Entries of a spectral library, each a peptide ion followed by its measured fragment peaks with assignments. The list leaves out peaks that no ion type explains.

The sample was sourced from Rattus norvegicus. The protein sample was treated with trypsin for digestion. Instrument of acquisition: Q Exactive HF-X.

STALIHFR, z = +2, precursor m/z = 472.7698
    m/z=242.110 | height=78 | label=b3-18
    m/z=251.150 | height=15 | label=internal IH
    m/z=260.120 | height=38 | label=b3
    m/z=286.670 | height=17 | label=y4^2
    m/z=305.160 | height=7 | label=y2-17
    m/z=312.180 | height=4 | label=b6^2
    m/z=322.190 | height=28 | label=y2
    m/z=343.210 | height=16 | label=y5^2
    m/z=355.200 | height=7 | label=b4-18
    m/z=373.210 | height=11 | label=b4
    m/z=378.730 | height=14 | label=y6^2
    m/z=429.250 | height=7 | label=y7^2
    m/z=435.270 | height=7 | label=internal ALIH
    m/z=442.220 | height=19 | label=y3-17
    m/z=459.250 | height=99 | label=y3
    m/z=555.300 | height=8 | label=y4-17
    m/z=572.330 | height=100 | label=y4
    m/z=668.390 | height=4 | label=y5-17
    m/z=685.410 | height=60 | label=y5
    m/z=739.420 | height=8 | label=y6-17
    m/z=756.450 | height=90 | label=y6
Estimated confidence: 99%

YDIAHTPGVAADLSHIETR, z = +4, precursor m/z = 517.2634
    m/z=225.100 | height=19 | label=internal SH
    m/z=229.120 | height=15 | label=internal DI
    m/z=251.100 | height=52 | label=a2
    m/z=254.150 | height=37 | label=internal PGV
    m/z=256.130 | height=11 | label=internal TPG
    m/z=258.110 | height=34 | label=internal AAD
    m/z=276.170 | height=90 | label=y2
    m/z=279.100 | height=44 | label=b2
    m/z=300.640 | height=12 | label=b5^2
    m/z=310.150 | height=28 | label=internal AHT
    m/z=322.190 | height=20 | label=internal IAH
    m/z=325.190 | height=13 | label=internal PGVA
    m/z=328.180 | height=58 | label=y5^2
    m/z=371.700 | height=40 | label=y6^2
    m/z=405.210 | height=52 | label=y3
    m/z=428.240 | height=25 | label=y7^2
    m/z=485.750 | height=31 | label=y8^2
    m/z=511.250 | height=24 | label=internal PGVAAD
    m/z=521.270 | height=37 | label=y9^2
    m/z=556.790 | height=38 | label=y10^2
    m/z=634.830 | height=17 | label=y12^2
    m/z=655.350 | height=69 | label=y5
    m/z=683.360 | height=57 | label=y13^2
    m/z=701.320 | height=19 | label=b6
    m/z=742.380 | height=100 | label=y6
    m/z=855.470 | height=39 | label=y7
    m/z=970.490 | height=37 | label=y8
    m/z=1041.530 | height=35 | label=y9
    m/z=1112.570 | height=42 | label=y10
Estimated confidence: 99%